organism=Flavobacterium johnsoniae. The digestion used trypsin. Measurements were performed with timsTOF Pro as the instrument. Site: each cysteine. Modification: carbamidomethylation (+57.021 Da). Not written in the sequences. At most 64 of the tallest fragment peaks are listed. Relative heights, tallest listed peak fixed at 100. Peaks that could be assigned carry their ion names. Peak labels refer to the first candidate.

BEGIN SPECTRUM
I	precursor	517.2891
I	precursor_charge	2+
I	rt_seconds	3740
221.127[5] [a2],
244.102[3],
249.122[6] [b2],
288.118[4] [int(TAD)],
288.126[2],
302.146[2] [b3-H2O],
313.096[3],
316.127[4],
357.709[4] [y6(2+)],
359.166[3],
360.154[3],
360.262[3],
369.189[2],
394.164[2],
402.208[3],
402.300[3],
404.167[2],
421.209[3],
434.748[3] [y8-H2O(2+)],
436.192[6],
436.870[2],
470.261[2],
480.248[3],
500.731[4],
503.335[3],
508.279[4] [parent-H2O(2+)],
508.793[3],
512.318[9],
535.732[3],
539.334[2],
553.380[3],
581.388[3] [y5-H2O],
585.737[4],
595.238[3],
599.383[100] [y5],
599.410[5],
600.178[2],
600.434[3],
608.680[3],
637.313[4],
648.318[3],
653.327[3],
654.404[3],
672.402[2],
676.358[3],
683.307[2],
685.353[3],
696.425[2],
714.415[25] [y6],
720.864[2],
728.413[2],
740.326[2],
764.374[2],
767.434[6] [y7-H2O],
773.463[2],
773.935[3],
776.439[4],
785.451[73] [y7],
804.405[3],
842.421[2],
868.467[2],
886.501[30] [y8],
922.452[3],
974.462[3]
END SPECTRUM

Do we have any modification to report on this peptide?
The answer is no.

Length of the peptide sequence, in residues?
Its length is 9 residues.

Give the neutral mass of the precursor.
Result 1032.564 Da; calc: (m/z − 1.00728) × 2.

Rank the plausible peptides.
{"FTADPTLLR": "95%"}

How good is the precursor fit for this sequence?
The calculated m/z comes out at 517.2875, for an error of +3.1 ppm.

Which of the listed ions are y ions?
y5, y6, y7 and y8.